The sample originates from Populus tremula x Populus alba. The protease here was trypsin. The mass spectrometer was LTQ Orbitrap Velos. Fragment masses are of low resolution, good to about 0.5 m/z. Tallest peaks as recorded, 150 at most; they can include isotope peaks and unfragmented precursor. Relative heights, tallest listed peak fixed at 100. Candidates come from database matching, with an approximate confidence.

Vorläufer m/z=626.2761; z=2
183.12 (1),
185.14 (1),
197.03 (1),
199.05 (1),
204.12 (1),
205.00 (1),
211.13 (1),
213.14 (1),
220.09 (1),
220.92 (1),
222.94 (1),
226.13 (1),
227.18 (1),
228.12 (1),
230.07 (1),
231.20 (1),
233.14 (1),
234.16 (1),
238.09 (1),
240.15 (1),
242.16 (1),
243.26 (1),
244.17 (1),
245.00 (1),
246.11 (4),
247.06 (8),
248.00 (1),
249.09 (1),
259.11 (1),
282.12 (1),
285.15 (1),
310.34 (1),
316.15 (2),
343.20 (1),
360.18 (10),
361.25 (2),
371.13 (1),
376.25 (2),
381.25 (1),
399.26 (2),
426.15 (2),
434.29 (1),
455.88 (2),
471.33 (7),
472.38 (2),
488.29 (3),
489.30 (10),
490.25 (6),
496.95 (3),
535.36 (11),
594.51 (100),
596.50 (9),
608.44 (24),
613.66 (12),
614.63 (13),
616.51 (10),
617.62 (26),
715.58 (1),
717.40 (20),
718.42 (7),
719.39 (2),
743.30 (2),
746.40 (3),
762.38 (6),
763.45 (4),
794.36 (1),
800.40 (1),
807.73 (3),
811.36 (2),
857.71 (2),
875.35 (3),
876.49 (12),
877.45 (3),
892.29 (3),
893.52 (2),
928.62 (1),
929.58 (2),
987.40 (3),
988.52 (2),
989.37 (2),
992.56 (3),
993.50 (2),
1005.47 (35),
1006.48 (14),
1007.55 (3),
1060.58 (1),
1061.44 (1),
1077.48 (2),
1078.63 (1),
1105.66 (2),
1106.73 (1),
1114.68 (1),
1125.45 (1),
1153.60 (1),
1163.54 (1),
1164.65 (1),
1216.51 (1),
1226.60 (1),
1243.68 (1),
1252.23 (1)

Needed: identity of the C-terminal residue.
R, arginine.

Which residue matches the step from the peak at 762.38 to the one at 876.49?
The interval measures 114.11 and matches asparagine (N), residue mass 114.04.

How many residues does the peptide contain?
10 residues long.

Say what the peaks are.
- 246.11: y2
- 247.06: b2
- 360.18: y3
- 361.25: y3+i
- 471.33: y4-18
- 472.38: y4-18+i
- 489.30: y4
- 617.62: p-18^2
- 746.40: b6-17
- 762.38: y6
- 875.35: b7-17
- 876.49: y7
- 877.45: y7+i
- 892.29: b7
- 987.40: y8-18
- 1005.47: y8

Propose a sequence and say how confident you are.
* VM[Oxidation]ENC[Carbamidomethyl]LENAR 0.99

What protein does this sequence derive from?
Glutamate decarboxylase (D5086_0000304840, A0A4U5MNC6), residues 343 to 352 (other genes whose proteins hold it: 1).

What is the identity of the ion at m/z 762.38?
The peak at m/z 762.38 is the ion y6, which here means the last 6 residues (CLENAR), charge 1+.